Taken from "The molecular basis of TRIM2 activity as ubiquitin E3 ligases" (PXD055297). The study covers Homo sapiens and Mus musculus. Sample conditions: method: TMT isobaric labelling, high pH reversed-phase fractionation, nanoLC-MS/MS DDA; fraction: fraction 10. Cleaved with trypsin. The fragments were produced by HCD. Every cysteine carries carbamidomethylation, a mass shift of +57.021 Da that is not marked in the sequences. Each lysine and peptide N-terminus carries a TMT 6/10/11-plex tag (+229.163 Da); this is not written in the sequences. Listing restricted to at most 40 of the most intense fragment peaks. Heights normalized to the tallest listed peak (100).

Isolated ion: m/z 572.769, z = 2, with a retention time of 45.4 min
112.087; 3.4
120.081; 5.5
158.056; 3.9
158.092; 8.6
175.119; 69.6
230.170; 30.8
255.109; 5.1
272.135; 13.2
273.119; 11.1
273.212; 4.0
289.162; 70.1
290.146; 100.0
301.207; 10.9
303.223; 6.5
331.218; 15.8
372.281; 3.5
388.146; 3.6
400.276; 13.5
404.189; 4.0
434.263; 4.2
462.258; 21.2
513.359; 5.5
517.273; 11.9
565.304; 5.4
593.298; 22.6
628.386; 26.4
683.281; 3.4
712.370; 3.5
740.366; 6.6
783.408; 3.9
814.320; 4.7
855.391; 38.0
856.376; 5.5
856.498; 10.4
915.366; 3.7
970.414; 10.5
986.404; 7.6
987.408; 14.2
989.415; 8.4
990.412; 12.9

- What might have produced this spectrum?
  TMMFDDR
Assignment confidence: high, 99%

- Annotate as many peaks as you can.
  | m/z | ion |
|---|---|
| 112.087 | imm(R-NH3) |
| 120.081 | imm(F) |
| 158.092 | y1-NH3 |
| 175.119 | y1 |
| 230.170 | whole tag |
| 272.135 | y2-H2O |
| 273.119 | y2-NH3 |
| 290.146 | y2 |
| 303.223 | a1 |
| 331.218 | b1 |
| 388.146 | y3-NH3 |
| 434.263 | a2 |
| 462.258 | b2 |
| 565.304 | a3 |
| 593.298 | b3 |
| 683.281 | y5 |
| 712.370 | a4 |
| 740.366 | b4 |
| 814.320 | y6 |
| 855.391 | b5 |
| 970.414 | b6 |

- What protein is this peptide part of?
  Heterogeneous nuclear ribonucleoprotein K (HNRNPK, P61978, Homo sapiens), residues 240 to 246; the same sequence is also encoded elsewhere (other genes: 1).

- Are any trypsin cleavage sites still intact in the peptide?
  Zero missed sites.

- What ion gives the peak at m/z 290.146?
  At m/z 290.146: y2, corresponding to the last 2 residues (DR), charge 1+.